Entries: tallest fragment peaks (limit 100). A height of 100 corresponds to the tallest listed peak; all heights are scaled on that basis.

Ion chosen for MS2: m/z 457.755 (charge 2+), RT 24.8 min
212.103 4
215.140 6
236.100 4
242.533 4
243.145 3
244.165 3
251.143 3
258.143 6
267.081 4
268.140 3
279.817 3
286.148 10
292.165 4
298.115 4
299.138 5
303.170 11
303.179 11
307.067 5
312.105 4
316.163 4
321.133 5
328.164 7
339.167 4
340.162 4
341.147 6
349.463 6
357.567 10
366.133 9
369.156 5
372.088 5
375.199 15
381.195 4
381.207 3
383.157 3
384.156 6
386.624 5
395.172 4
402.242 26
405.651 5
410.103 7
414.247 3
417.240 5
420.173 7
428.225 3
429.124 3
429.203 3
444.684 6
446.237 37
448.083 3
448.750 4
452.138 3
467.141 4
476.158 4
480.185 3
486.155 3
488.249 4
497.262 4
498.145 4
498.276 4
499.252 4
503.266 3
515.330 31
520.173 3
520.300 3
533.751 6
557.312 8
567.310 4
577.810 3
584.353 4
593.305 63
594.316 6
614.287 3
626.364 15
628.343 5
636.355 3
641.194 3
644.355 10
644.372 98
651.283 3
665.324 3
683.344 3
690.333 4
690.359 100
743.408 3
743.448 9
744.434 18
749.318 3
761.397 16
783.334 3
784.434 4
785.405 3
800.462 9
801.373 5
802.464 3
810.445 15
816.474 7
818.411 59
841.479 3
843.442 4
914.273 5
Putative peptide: NGVELVGAR (99%)
Explained intensity: 25%
Bond coverage: 6 of 8
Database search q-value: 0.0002
Species: Caulobacter vibrioides
Stretches of unproven order: G7-R9
Labelled peaks: 243.145 (a3) | 286.148 (y3-17) | 303.179 (y3) | 383.157 (b4-17) | 402.242 (y4) | 448.750 (p-18^2) | 515.330 (y5) | 594.316 (b6-18) | 626.364 (y6-18) | 644.372 (y6) | 743.448 (y7) | 800.462 (y8)

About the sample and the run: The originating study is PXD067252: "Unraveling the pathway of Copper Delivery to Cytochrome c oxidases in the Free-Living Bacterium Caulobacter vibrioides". The sample was prepared from Caulobacter vibrioides NA1000. Sample details: strain: NA1000; material: whole cells. Proteins were cut into peptides with trypsin. Instrument = timsTOF Pro.